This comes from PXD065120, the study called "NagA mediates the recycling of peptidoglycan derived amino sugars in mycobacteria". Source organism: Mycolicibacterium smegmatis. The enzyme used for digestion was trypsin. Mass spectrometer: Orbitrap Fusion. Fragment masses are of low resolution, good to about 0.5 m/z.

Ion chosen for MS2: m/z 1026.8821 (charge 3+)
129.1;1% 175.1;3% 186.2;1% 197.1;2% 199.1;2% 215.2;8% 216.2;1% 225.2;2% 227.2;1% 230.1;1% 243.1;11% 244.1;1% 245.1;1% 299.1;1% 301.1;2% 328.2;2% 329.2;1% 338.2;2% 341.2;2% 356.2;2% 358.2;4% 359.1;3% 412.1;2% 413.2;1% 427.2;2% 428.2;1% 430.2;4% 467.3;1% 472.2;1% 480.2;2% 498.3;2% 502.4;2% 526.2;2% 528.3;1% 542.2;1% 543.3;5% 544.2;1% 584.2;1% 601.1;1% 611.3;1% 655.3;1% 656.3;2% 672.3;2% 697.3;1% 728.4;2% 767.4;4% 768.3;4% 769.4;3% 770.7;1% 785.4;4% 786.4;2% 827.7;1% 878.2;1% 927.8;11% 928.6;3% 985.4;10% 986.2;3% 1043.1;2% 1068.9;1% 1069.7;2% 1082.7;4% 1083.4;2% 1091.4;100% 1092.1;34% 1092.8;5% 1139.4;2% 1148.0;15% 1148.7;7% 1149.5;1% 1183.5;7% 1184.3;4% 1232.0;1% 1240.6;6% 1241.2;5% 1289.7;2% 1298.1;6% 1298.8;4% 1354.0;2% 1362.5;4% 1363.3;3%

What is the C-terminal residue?
R (arginine).

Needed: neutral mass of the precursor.
Neutral mass: 3077.624 Da; formula: (m/z − 1.00728) × 3.

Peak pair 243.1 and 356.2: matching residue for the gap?
Between the peaks lies a gap of 113.1, matching leucine or isoleucine (L/I), for which the residue mass is 113.1.

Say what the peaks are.
y1 at 175.1, y4 at 502.4, y16++ at 927.8, y17++ at 985.4, y19++ at 1091.4, y20++ at 1148.0, y22++ at 1240.6, y23++ at 1298.1, y24++ at 1362.5, b2 at 243.1, b3 at 356.2, b7 at 785.4, b7-H2O at 767.4, a2 at 215.2, a3 at 328.2, b7 iso1 at 786.4

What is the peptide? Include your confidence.
EIIEDNAIPDDVTIQVLTQSRPELITR (99%)

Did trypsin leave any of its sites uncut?
Zero missed sites.

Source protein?
2-isopropylmalate synthase (leuA, I7GGA0), residues 125 to 151.

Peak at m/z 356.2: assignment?
Peak at m/z 356.2, assigned b3: the first 3 residues (EII), charge 1+.